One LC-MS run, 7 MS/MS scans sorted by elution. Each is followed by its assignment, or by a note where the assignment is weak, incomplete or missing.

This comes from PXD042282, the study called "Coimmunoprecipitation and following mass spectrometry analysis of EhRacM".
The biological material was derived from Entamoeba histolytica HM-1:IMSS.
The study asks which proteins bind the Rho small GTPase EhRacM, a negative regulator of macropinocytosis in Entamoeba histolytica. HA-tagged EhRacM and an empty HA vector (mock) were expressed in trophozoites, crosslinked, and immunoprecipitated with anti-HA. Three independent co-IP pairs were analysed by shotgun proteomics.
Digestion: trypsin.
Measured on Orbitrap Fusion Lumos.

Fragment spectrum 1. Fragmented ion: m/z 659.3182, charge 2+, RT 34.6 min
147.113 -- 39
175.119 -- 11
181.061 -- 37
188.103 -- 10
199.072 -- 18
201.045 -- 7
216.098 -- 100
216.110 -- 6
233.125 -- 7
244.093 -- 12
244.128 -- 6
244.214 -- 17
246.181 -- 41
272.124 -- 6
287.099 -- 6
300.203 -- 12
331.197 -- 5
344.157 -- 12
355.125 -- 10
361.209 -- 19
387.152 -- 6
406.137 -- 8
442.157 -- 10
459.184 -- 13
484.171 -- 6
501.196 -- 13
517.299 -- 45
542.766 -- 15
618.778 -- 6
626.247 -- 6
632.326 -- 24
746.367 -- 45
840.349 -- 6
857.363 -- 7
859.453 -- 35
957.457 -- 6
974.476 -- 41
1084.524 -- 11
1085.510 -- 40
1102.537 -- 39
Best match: SQQDINN(deam)GVDVK
Certainty: very strong, 99%
Precursor mass error: +0.8 ppm
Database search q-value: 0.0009
Stretches of unproven order: S1-Q2, G8-V9
Explained peaks: {"y1": 147.113, "a2": 188.103, "b2-NH3": 199.072, "b2": 216.098, "int QD": 244.093, "y2": 246.181, "int N(deam)GV": 272.124, "int NN(deam)G": 287.099, "b3": 344.157, "y3": 361.209, "int N(deam)GVD": 387.152, "b4-NH3": 442.157, "b4": 459.184, "y5": 517.299, "y10-H2O++": 542.766, "y6": 632.326, "y7": 746.367, "b8-H2O": 840.349, "y8": 859.453, "y9-NH3": 957.457, "y9": 974.476, "y10-H2O": 1084.524, "y10-NH3": 1085.510, "y10": 1102.537}

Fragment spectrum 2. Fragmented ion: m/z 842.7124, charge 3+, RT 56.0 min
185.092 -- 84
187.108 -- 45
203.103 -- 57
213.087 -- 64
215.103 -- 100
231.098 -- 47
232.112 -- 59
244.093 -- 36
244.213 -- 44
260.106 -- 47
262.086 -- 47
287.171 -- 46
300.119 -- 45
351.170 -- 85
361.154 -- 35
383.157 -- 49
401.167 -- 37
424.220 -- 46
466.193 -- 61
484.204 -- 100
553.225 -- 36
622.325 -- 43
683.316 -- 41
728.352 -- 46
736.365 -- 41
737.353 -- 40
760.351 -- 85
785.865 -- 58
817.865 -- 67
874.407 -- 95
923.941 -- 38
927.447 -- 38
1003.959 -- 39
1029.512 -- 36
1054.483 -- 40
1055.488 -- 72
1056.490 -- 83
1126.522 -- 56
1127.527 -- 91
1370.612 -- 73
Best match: ETSTTC(cam)VLDGNN(deam)GFGHVNGTIGM(ox)K
Certainty: moderate, 65%
Next best: ETSTTC(cam)VLDGN(deam)NGFGHVNGTIGM(ox)K, very weak, 15%; none of these, very weak, 20%
Explained peaks for the first candidate: {"a2": 203.103, "b2-H2O": 213.087, "b2": 231.098, "y3-CH4SO": 287.171, "b3-H2O": 300.119, "y3": 351.170, "int TC(cam)V": 361.154, "b4-H2O": 401.167, "y6": 622.325, "y15-CH4SO++": 728.352, "y7": 736.365, "y15++": 760.351, "y16-CH4SO++": 785.865, "y16++": 817.865, "y17++": 874.407, "y18++": 923.941, "y19++": 1003.959, "y10": 1029.512, "y20++": 1054.483}

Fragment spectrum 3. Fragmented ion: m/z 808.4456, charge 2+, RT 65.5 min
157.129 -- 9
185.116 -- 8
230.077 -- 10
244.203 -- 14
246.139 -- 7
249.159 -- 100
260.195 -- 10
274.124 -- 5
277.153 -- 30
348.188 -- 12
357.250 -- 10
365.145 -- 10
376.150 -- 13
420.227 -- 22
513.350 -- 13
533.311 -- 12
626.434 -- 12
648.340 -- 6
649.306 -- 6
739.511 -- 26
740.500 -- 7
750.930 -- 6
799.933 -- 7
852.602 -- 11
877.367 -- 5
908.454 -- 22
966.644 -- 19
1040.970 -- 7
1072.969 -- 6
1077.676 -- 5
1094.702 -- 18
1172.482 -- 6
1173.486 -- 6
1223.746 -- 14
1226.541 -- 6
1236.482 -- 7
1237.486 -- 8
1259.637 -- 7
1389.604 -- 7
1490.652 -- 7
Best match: N(deam)GGYEQNILLRPLK
Certainty: very strong, 99%
Precursor mass error: +2.3 ppm
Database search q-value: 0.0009
Stretches of unproven order: L13-K14
Explained peaks: {"b3": 230.077, "y2": 260.195, "y3": 357.250, "y4": 513.350, "y5": 626.434, "y6": 739.511, "y13++": 750.930, "prec-NH3++": 799.933, "y7": 852.602, "b8": 877.367, "y8": 966.644, "y9-NH3": 1077.676, "y9": 1094.702, "y10": 1223.746, "b11": 1259.637}

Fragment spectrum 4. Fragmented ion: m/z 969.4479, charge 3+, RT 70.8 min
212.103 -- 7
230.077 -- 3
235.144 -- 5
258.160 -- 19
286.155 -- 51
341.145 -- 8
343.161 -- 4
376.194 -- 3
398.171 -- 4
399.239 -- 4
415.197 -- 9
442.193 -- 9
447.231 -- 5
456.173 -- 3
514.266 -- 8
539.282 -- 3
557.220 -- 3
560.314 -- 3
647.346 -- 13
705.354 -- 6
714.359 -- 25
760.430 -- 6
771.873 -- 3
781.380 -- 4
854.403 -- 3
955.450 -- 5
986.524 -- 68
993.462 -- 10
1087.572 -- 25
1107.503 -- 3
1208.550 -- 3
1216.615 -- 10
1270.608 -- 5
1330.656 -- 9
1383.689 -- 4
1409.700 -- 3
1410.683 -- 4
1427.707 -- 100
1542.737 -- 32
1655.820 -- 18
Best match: VYYN(deam)GAHGAIIM(ox)YDLTNPDTFAATDR
Certainty: weak, 45%
Next best: none of these, weak, 55%
Explained peaks: {"a2": 235.144, "y7": 781.380, "y9": 993.462, "y10": 1107.503, "y11": 1208.550}

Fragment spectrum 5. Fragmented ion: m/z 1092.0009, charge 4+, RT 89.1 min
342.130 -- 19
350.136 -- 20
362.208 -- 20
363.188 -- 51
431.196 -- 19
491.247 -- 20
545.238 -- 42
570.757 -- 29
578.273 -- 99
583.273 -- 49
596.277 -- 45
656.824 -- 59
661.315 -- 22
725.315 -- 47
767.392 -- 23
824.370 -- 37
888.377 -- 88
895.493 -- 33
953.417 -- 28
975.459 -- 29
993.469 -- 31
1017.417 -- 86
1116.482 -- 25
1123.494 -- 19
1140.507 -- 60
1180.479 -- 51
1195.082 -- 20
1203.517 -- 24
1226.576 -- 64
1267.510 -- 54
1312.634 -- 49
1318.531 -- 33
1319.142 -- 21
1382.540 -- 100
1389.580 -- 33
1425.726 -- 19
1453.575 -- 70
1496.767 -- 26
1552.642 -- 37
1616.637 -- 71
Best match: TLFSMPNSVM(diox)PEDFLKPELQDLAIYADSYEYM(ox)SQTDK
Certainty: very weak, 35%
Next best: none of these, moderate, 65%
Explained peaks: {"int PED": 342.130, "int SVM(diox)": 350.136, "b3": 362.208, "y3": 363.188, "y4": 491.247, "y5": 578.273, "int PELQD": 583.273, "y6-CH4SO": 661.315, "y6": 725.315, "y7": 888.377, "y8-CH4SO": 953.417, "b17-NH3++": 975.459, "y8": 1017.417, "y9-CH4SO": 1116.482, "b10-NH3": 1123.494, "b10": 1140.507, "y9": 1180.479, "y10-CH4SO": 1203.517, "b21++": 1226.576, "y10": 1267.510, "y11": 1382.540, "y12-CH4SO": 1389.580, "y12": 1453.575, "y13-CH4SO": 1552.642, "y13": 1616.637}

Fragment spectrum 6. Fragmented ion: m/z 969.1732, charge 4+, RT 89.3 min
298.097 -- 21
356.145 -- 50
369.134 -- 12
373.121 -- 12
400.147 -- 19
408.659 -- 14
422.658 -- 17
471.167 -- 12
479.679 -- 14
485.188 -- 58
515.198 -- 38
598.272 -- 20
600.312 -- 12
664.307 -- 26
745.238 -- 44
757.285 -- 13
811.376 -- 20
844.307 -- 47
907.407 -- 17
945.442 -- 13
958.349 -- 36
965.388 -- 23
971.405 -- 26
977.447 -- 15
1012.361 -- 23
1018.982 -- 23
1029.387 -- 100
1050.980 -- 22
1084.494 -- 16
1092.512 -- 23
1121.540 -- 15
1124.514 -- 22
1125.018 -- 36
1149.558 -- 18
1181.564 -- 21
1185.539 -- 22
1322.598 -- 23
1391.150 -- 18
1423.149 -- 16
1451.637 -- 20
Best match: C(cam)HAM(ox)DNVNAPEEELFFMELLEHTLC(cam)FGTSM(diox)PR
Certainty: very weak, 25%
Next best: C(cam)HAM(ox)DNVNAPEEELFFM(diox)ELLEHTLC(cam)FGTSMPR, very weak, 10%; none of these, moderate, 65%
Explained peaks for the first candidate: {"b2": 298.097, "int PEE": 356.145, "b3": 369.134, "b6++": 373.121, "b7++": 422.658, "b8-NH3++": 471.167, "b8++": 479.679, "int PEEE": 485.188, "b9++": 515.198, "int PEEEL": 598.272, "b6": 745.238, "b13++": 757.285, "b7": 844.307, "b8": 958.349, "b9-CH4SO": 965.388, "y16++": 977.447, "b9-NH3": 1012.361, "b9": 1029.387, "y17++": 1050.980, "y18++": 1124.514, "y18++ M+1": 1125.018, "y23++": 1423.149}

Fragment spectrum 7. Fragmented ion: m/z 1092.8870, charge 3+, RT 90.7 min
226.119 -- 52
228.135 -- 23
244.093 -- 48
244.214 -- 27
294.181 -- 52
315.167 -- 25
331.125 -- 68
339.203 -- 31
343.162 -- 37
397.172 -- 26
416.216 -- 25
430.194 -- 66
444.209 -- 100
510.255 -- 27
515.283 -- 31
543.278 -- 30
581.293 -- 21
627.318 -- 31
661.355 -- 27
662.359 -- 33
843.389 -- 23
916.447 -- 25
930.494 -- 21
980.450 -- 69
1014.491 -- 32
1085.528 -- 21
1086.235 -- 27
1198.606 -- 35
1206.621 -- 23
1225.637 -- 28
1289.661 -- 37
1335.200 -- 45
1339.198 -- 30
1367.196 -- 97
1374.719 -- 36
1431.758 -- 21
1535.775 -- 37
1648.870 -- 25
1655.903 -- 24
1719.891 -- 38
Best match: ISNEVPQLSESC(cam)LVALSEILIHTDGM(ox)YLK at M+1
Certainty: strong, 90%
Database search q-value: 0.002
Stretches of unproven order: I1-N3, P6-V14, S17-I19, T23-D24, G25-K29
Explained peaks: {"b3": 315.167, "int SNE": 331.125, "int PQL": 339.203, "int NEV": 343.162, "a4": 416.216, "int SNEV": 430.194, "b4": 444.209, "a5": 515.283, "b5": 543.278, "y5": 627.318, "y7": 843.389, "y8-CH4SO": 916.447, "y8": 980.450, "y10": 1206.621, "y24-CH4SO++": 1335.200, "y24++": 1367.196, "y13": 1535.775, "y14": 1648.870, "y15-CH4SO": 1655.903, "y15": 1719.891}